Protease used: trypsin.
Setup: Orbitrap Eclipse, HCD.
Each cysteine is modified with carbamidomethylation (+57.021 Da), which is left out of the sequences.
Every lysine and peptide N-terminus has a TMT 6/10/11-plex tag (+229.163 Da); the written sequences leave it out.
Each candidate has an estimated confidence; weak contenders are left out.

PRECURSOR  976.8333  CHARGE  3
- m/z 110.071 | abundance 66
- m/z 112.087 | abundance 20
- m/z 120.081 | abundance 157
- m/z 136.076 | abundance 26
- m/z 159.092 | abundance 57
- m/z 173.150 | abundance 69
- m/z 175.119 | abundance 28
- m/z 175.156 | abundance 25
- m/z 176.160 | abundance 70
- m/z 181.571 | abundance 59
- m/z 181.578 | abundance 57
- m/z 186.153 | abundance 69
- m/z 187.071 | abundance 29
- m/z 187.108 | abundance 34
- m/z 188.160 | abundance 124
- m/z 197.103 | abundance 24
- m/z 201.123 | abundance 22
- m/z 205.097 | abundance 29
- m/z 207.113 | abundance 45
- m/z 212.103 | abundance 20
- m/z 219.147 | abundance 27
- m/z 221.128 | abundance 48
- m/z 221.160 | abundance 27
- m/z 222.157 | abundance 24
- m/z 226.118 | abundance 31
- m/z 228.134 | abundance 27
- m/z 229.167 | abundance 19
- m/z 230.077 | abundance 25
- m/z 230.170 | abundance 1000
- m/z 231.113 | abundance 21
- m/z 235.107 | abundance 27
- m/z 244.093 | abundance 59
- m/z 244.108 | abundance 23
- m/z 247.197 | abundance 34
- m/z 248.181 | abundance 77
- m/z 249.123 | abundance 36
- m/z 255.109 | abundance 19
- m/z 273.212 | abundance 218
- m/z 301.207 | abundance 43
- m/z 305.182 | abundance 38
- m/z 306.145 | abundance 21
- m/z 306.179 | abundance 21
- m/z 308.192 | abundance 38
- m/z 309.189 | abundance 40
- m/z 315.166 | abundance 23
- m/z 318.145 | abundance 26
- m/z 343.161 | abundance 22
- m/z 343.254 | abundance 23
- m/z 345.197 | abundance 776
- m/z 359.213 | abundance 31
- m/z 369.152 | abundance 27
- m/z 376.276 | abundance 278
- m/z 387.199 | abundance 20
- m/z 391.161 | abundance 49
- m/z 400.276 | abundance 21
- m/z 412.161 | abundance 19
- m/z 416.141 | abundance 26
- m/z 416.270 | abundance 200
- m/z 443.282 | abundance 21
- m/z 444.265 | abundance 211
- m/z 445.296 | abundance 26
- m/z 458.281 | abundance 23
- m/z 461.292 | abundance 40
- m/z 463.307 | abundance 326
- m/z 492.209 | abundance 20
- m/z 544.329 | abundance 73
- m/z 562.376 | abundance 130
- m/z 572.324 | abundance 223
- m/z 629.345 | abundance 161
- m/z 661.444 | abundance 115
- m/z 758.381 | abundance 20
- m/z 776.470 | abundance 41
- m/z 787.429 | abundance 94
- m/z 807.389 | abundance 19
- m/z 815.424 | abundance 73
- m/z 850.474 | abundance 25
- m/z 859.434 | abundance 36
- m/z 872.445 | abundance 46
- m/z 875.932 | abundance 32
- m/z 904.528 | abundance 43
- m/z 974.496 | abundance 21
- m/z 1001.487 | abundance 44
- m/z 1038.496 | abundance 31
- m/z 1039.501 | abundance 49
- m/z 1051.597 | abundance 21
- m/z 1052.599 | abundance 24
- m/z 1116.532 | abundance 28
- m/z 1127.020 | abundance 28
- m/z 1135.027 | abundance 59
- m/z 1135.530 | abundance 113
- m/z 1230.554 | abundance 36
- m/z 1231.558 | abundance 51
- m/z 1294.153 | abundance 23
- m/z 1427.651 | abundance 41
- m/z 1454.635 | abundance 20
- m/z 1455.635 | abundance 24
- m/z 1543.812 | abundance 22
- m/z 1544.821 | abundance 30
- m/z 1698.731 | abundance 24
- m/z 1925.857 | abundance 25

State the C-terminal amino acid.
Residue: lysine (K).

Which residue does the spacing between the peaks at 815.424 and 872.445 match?
The gap equals 57.021 and corresponds to glycine (G), which has a residue mass of 57.021.

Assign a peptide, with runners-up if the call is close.
DVQGWGENDRGVSFTFGADVVSK, high

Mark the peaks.
whole tag 230.170
b1 345.197
y2 463.307
y1 376.276
b3 572.324
b2 444.265
a2 416.270
b4 629.345
F immonium 120.081
y3 562.376
y4 661.444
a5 787.429
b5 815.424
a3 544.329
int(EN) 244.093
W immonium 159.092
b9 isotope 1231.558
int(FGAD) 391.161
int(FT-CO) 221.128
b6 872.445
int(SF-CO) 207.113
b7 1001.487
y7 904.528
y5 776.470
b9 1230.554
int(FT) 249.123
int(VS) 187.108
int(FG) 205.097
int(GE) 187.071
int(VQ) 228.134
int(SF) 235.107
y2-H2O 445.296
int(GEND) 416.141
int(ND) 230.077
y8 isotope 1052.599
int(GW) 244.108
int(GADV) 343.161
y8 1051.597
int(TFG) 306.145
int(FT-H2O) 231.113
R-NH3 immonium 112.087

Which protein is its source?
Serine/threonine-protein phosphatase PP1-beta catalytic subunit (Ppp1cb, P62141), residues 211 to 233.

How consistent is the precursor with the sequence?
m/z calculated: 976.8346. Resulting error: -1.3 ppm.

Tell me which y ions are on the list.
y1, y2, y3, y4, y5, y7 and y8.